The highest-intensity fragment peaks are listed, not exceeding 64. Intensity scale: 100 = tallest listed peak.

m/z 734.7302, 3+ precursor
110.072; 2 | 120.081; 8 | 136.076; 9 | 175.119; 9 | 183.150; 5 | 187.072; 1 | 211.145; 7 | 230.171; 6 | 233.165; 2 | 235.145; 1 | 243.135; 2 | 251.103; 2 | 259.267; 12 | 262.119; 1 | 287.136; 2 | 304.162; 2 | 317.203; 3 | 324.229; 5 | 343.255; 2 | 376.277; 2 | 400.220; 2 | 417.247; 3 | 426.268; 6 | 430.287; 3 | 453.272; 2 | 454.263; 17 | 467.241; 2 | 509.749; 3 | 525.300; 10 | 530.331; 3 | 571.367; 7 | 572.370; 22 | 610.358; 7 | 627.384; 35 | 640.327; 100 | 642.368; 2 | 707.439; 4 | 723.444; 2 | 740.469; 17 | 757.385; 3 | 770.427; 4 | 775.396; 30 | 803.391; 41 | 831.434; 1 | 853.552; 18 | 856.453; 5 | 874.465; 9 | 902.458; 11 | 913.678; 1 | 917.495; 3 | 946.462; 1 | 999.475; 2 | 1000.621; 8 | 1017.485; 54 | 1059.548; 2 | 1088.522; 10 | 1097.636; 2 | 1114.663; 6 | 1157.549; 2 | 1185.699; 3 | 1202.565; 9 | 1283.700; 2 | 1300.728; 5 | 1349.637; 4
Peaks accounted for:
175.119,y1
304.162,y2
417.247,y3
530.331,y4
627.384,y5
740.469,y6
853.552,y7
1000.621,y8
1114.663,y9
1185.699,y10
1300.728,y11
317.203,b1
454.263,b2
525.300,b3
640.327,b4
803.391,b5
902.458,b6
1017.485,b7
1088.522,b8
1202.565,b9
1349.637,b10
287.136,y2-NH3
400.220,y3-NH3
610.358,y5-NH3
723.444,y6-NH3
1097.636,y9-NH3
1283.700,y11-NH3
999.475,b7-H2O
426.268,a2
775.396,a5
874.465,a6
183.150,internal LP-CO
187.072,internal AD
211.145,internal LP
243.135,internal LE
262.119,internal NF
324.229,internal LLP
453.272,internal PLLE
110.072,immonium H
120.081,immonium F
136.076,immonium Y
230.171,whole tag
Plausible peptides: {"(+229.16)-SHADYVDANFLLPLLER": 0.99}
PTMs: a TMT 6/10/11-plex tag on the N-terminus | Formula: C98[13C]4H157N24[15N]O29 | Calculated mass: 2201.1684 Da | Intensity explained: 85% | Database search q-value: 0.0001 | Protein's organism: Bacillus subtilis | Observed mass: 2201.169 Da | Order not fixed by the main ion series: none

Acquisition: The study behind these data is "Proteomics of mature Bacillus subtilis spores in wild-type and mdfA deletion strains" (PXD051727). The analysed material came from Bacillus subtilis PY79. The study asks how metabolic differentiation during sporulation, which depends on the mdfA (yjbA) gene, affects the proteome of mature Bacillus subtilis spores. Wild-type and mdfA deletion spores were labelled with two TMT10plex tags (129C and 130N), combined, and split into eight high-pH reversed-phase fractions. Sample conditions: strain: PY79; material: mature spores; extract: high pH reversed-phase peptide fraction; fraction: 4. The proteins were cleaved with trypsin. The mass spectrometer used for acquisition was Orbitrap Fusion.